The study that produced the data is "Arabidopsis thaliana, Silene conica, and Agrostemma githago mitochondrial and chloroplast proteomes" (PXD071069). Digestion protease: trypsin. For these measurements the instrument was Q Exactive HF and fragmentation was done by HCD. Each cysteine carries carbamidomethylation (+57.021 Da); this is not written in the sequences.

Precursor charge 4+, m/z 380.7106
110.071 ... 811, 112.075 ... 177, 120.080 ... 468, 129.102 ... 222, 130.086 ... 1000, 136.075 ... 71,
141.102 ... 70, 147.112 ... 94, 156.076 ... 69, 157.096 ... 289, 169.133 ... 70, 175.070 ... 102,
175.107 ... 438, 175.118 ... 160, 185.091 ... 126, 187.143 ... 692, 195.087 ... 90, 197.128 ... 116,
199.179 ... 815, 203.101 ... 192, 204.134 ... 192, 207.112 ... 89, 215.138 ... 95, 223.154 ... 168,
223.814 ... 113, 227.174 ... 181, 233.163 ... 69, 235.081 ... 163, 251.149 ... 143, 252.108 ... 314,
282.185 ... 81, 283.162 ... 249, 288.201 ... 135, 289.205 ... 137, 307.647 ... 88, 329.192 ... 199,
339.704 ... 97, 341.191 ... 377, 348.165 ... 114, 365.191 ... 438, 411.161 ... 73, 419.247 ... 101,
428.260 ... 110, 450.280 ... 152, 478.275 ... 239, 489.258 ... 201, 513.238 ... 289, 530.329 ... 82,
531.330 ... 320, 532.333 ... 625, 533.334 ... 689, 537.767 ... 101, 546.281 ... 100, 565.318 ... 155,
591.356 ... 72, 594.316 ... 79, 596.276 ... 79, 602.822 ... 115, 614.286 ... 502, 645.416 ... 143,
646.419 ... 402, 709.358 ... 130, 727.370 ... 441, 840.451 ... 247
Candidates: {"TTLLNHILTGDHGK": "firm"}
Modified residues: none; Theoretical neutral mass: 1518.8154 Da; Share of listed intensity explained: 43%; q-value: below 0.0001; Neutral mass: 1518.813 Da; Residues the ladder does not order: G10-D11
Peak annotations:
110.071 ... 811 imm H, 112.075 ... 177 ?, 120.080 ... 468 ?, 129.102 ... 222 y1-H2O, 130.086 ... 1000 y1-NH3, 136.075 ... 71 ?,
141.102 ... 70 ?, 147.112 ... 94 y1, 156.076 ... 69 ?, 157.096 ... 289 ?, 169.133 ... 70 ?, 175.070 ... 102 ?,
175.107 ... 438 a2, 175.118 ... 160 ?, 185.091 ... 126 b2-H2O, 187.143 ... 692 ?, 195.087 ... 90 ?, 197.128 ... 116 ?,
199.179 ... 815 ?, 203.101 ... 192 b2, 204.134 ... 192 y2, 207.112 ... 89 ?, 215.138 ... 95 ?, 223.154 ... 168 ?,
223.814 ... 113 ?, 227.174 ... 181 ?, 233.163 ... 69 ?, 235.081 ... 163 ?, 251.149 ... 143 ?, 252.108 ... 314 ?,
282.185 ... 81 ?, 283.162 ... 249 ?, 288.201 ... 135 ?, 289.205 ... 137 ?, 307.647 ... 88 y6++, 329.192 ... 199 ?,
339.704 ... 97 ?, 341.191 ... 377 y3, 348.165 ... 114 ?, 365.191 ... 438 internal LNH, 411.161 ... 73 internal TGDH, 419.247 ... 101 ?,
428.260 ... 110 ?, 450.280 ... 152 ?, 478.275 ... 239 internal LLNH, 489.258 ... 201 y9++, 513.238 ... 289 y5, 530.329 ... 82 ?,
531.330 ... 320 ?, 532.333 ... 625 ?, 533.334 ... 689 ?, 537.767 ... 101 y10-NH3++, 546.281 ... 100 y10++, 565.318 ... 155 ?,
591.356 ... 72 ?, 594.316 ... 79 ?, 596.276 ... 79 y6-H2O, 602.822 ... 115 y11++, 614.286 ... 502 y6, 645.416 ... 143 ?,
646.419 ... 402 ?, 709.358 ... 130 y7-H2O, 727.370 ... 441 y7, 840.451 ... 247 y8